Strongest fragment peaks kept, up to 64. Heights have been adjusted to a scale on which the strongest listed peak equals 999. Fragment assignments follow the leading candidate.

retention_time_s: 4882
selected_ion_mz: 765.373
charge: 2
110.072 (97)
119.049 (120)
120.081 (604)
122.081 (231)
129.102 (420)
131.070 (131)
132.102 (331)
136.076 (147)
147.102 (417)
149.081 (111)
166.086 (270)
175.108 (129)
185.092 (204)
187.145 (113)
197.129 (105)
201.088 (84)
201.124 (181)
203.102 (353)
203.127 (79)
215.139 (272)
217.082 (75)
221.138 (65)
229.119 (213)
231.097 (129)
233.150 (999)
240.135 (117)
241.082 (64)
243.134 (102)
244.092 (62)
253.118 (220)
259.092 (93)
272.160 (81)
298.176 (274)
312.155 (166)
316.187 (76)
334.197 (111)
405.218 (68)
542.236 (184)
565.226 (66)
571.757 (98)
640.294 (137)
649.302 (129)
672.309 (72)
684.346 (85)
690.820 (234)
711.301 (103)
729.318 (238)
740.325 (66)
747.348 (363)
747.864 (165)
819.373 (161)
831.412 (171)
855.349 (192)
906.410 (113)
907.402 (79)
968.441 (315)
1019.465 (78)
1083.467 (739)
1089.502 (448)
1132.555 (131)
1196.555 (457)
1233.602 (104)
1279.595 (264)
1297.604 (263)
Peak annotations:
  120.081 immonium F
  132.102 y1
  175.108 internal TT-CO
  185.092 internal TT-H2O
  201.124 internal DI-CO
  203.102 internal TT
  215.139 y2-H2O
  217.082 internal TD
  229.119 internal DI
  233.150 y2
  240.135 b2-H2O
  316.187 y3-H2O
  334.197 y3
  405.218 b3
  542.236 b9^2
  640.294 b11-H2O^2
  649.302 b11^2
  690.820 b12-H2O^2
  740.325 b6
  855.349 b7
  968.441 b8
  1019.465 b9-CH4SO
  1083.467 b9
  1132.555 b10-CH4SO
  1196.555 b10
  1233.602 b11-CH4SO
  1279.595 b11-H2O
  1297.604 b11
Potential peptides:
1) KEFSM(+15.99)TDIDLTTL [0.99]
Modifications: oxidation on M5
Elemental formula: C66H108N14O25S
Calculated mass: 1528.7331 Da
Cleavages seen: 8 of 12

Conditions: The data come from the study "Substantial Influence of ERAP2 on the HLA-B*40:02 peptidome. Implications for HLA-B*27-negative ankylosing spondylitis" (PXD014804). Sample organism: Homo sapiens. The sample: strain: HMy2.C1R transfected with HLA-B*40:02; material: B lymphoblastoid cells; extract: HLA class I-bound peptides (W6/32 immunoaffinity, acid elution). Digestion: none; peptides measured without protease treatment. For these measurements the instrument was Q Exactive and fragmentation was done by HCD.